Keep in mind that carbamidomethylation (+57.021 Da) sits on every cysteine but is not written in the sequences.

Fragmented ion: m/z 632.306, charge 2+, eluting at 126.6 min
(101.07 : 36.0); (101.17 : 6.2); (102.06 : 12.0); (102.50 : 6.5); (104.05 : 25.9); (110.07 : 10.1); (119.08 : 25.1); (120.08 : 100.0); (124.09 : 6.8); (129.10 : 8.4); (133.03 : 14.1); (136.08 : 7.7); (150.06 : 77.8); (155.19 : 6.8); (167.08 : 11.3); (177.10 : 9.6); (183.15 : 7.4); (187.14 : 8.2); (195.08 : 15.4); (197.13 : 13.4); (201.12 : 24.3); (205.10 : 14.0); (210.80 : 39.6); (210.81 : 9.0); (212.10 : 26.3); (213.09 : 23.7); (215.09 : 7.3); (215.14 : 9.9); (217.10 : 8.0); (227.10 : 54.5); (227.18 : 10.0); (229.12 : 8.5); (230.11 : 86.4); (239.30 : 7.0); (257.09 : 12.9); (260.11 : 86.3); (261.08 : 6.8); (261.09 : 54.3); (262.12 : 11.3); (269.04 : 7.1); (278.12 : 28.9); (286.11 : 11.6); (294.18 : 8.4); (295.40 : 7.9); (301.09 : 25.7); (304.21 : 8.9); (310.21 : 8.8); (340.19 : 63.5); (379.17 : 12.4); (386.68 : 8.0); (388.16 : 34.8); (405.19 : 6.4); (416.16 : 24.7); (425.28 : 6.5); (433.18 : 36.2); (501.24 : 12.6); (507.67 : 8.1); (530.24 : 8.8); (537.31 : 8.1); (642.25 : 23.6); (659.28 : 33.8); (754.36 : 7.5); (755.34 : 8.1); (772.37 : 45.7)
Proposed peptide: FGGGNPELLTQM - very high, 99%
PTMs: none | Monoisotopic mass: 1262.5965 Da | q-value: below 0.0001 | Protein match: Trifunctional enzyme subunit alpha, mitochondrial (HADHA, P40939) | Residues: 611-622 | Species: Homo sapiens | Observed mass: 1262.597 Da | Peptide ends: one end was not made by the enzyme | Order not fixed by the main ion series: F1-G2, G4-N5
Fragment ions: 150.06 = y1+ | 278.12 = y2+ | 379.17 = y3+ | 205.10 = b2+ | 262.12 = b3+ | 433.18 = b5+ | 530.24 = b6+ | 659.28 = b7+ | 772.37 = b8+ | 260.11 = y2-H2O+ | 261.09 = y2-NH3+ | 416.16 = b5-NH3+ | 642.25 = b7-NH3+ | 754.36 = b8-H2O+ | 755.34 = b8-NH3+ | 177.10 = a2+ | 405.19 = a5+ | 286.11 = int(GGGN) | 340.19 = int(PEL) | 101.07 = immonium Q | 102.06 = immonium E | 104.05 = immonium M | 120.08 = immonium F

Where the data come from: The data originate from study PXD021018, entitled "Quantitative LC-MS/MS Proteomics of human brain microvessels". This one is from Homo sapiens. The sample: material: brain microvessels; extract: tryptic peptides (FASP). Protease for the digest: trypsin. Spectra were acquired by HCD fragmentation; the instrument was Q Exactive HF.